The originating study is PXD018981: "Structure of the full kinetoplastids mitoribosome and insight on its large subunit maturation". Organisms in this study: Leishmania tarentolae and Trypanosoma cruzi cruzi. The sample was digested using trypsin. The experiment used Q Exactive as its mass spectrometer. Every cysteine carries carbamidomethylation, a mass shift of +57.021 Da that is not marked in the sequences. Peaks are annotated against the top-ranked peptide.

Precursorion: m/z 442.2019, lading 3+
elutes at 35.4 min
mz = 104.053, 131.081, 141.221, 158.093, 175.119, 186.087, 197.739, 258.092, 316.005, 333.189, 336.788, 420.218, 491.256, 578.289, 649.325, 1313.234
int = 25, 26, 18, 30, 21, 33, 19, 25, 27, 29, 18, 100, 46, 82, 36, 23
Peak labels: 104.053: immonium M; 158.093: a(2); 175.119: y(1); 186.087: b(2); 333.189: y(3); 420.218: y(4); 491.256: y(5); 578.289: y(6); 649.325: y(7)
Peptide call: NAGSMSGAASASASR, 99%
Chemical formula: C49H85N19O22S | Observed mass: 1323.584 Da | Residues the ladder does not order: N1-A2, G3-A8, A13-S14